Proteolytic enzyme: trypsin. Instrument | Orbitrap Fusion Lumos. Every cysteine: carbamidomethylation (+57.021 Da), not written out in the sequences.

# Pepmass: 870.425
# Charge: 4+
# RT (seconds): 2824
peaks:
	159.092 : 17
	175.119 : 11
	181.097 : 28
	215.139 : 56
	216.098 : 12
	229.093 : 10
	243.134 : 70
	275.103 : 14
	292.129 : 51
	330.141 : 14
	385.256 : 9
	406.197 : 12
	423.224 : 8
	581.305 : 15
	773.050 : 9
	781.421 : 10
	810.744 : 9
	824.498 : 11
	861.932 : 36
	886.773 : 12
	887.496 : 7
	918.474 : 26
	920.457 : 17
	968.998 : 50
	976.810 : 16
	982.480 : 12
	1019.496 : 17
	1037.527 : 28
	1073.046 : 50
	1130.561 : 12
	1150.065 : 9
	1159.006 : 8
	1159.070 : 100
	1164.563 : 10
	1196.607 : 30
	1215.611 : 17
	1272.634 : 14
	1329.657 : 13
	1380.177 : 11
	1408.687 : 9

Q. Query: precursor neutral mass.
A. 3477.671 Da, where the mass equals 4 times (m/z − 1.00728).

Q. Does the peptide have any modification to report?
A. No, none to report.

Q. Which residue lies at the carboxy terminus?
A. Arginine (R).

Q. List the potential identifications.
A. LEYQWTNNIGDAHTIGTRPDNGMLSLGVSYR, 0.99

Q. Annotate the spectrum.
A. {"y22++": 1159.070, "b2+": 243.134, "a2+": 215.139, "YQ internal": 292.129, "y18++": 968.998, "y20++": 1073.046, "y16++": 861.932, "y11+": 1196.607, "y19++": 1037.527, "y17++": 918.474, "imm W": 159.092, "y26+++": 920.457, "y23++": 1215.611, "y5+": 581.305, "y24++": 1272.634, "TNN internal": 330.141, "y25++": 1329.657, "TN internal": 216.098, "y27+++": 982.480, "y21++": 1130.561, "b3+": 406.197, "y25+++": 886.773, "y1+": 175.119, "y26++": 1380.177, "NN internal": 229.093, "y7+": 781.421, "y22+++": 773.050, "y13+": 1408.687, "y23+++": 810.744, "y22-H2O++": 1150.065}